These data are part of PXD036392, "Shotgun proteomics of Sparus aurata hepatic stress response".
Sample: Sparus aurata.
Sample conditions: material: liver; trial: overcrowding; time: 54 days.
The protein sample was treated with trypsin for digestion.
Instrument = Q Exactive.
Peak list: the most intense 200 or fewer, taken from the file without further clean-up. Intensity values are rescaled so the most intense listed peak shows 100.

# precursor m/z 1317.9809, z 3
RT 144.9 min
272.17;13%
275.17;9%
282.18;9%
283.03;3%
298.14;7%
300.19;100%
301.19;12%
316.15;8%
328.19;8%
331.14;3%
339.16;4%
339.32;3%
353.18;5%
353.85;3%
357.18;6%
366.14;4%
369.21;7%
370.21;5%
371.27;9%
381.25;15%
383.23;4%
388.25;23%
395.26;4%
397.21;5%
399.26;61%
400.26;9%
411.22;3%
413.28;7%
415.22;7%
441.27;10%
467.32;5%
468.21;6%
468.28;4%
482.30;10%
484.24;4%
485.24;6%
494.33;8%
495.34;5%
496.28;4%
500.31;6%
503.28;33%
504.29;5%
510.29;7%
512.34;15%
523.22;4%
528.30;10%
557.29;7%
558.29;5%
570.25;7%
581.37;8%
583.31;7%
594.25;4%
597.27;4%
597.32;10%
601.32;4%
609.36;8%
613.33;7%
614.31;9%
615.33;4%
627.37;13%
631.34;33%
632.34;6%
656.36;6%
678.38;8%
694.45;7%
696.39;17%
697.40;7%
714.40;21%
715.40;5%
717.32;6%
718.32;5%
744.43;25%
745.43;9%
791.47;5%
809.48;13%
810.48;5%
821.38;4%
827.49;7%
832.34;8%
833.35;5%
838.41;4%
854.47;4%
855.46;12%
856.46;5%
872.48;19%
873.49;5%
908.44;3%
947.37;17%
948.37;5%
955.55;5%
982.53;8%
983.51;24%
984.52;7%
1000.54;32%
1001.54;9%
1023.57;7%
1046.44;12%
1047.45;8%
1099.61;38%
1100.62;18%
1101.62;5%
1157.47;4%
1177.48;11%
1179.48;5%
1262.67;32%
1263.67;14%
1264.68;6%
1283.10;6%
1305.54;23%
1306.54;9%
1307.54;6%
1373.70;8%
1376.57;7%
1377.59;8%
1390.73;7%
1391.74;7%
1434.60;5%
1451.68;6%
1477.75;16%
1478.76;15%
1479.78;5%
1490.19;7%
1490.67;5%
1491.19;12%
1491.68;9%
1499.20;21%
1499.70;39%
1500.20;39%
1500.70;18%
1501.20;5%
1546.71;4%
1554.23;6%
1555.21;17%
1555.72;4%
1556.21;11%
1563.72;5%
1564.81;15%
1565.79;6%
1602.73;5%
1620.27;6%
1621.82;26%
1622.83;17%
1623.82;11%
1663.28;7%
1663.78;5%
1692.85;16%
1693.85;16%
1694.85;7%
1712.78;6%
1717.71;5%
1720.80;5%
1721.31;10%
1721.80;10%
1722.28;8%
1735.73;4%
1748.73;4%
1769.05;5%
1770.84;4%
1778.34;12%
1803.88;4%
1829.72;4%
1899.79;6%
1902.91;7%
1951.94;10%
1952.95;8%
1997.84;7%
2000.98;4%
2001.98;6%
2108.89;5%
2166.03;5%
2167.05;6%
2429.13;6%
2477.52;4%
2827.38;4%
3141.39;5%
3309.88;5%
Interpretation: SVIVLDSLQPGMFHFDDVMQAGSSQYVQQLQDLQK - 99%
Mods: none
Formula: C174H271N45O56S2
Theoretical neutral mass: 3950.9183 Da
Share of listed intensity explained: 69%
Bond coverage: 24 of 34
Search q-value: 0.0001
Source protein: Medium-chain acyl-CoA ligase ACSF2, mitochondrial (ACSF2, A0A671YHJ5)
Taxon: Sparus aurata
Order not fixed by the main ion series: S1-I3, P10-F13, H14-D16, D17-V18, M19-Q20, Q34-K35
Matched peaks: 275.17: y2, 282.18: b3-H2O, 298.14: LDS-H2O internal, 300.19: b3, 301.19: b3 isotope, 316.15: LDS internal, 328.19: VLD internal, 331.14: MQA internal, 357.18: LQD internal, 370.21: QQL internal, 371.27: a4, 381.25: b4-H2O, 388.25: y3, 399.26: b4, 400.26: b4 isotope, 415.22: VLDS internal, 441.27: IVLD internal, 485.24: QLQD internal, 494.33: b5-H2O, 495.34: b5-H2O isotope, 503.28: y4, 504.29: y4 isotope, 512.34: b5, 570.25: PGMFH internal, 609.36: b6-H2O, 613.33: y5-H2O, 614.31: y5-NH3, 627.37: b6, 631.34: y5, 632.34: y5 isotope, 696.39: b7-H2O, 697.40: b7-H2O isotope, 714.40: b7, 715.40: b7 isotope, 717.32: PGMFHF internal, 718.32: PGMFHF internal isotope, 744.43: y6, 745.43: y6 isotope, 809.48: b8-H2O, 810.48: b8-H2O isotope, 827.49: b8, 838.41: y15-NH3^2+, 854.47: y7-H2O, 855.46: y7-NH3, 856.46: y7-NH3 isotope, 872.48: y7, 873.49: y7 isotope, 955.55: b9, 982.53: y8-H2O, 983.51: y8-NH3, 984.52: y8-NH3 isotope, 1000.54: y8, 1001.54: y8 isotope, 1099.61: y9, 1100.62: y9 isotope, 1101.62: y9 2nd isotope, 1262.67: y10, 1263.67: y10 isotope, 1264.68: y10 2nd isotope, 1283.10: y22^2+, 1373.70: y11-NH3, 1390.73: y11, 1391.74: y11 isotope, 1477.75: y12, 1478.76: y12 isotope, 1479.78: y12 2nd isotope, 1490.19: y26-H2O^2+, 1499.20: y26^2+, 1499.70: y26^2+ isotope, 1500.20: y26^2+ 2nd isotope, 1500.70: y26^2+ 3rd isotope, 1554.23: y27-H2O^2+, 1564.81: y13, 1621.82: y14, 1622.83: y14 isotope, 1623.82: y14 2nd isotope, 1663.28: y29^2+, 1663.78: y29^2+ isotope, 1692.85: y15, 1693.85: y15 isotope, 1694.85: y15 2nd isotope, 1720.80: y30^2+, 1721.31: y30^2+ isotope, 1721.80: y30^2+ 2nd isotope, 1722.28: y30^2+ 3rd isotope, 1803.88: y16-NH3, 1951.94: y17, 1952.95: y17 isotope, 2000.98: b18, 2001.98: b18 isotope, 2166.03: y19, 2167.05: y19 isotope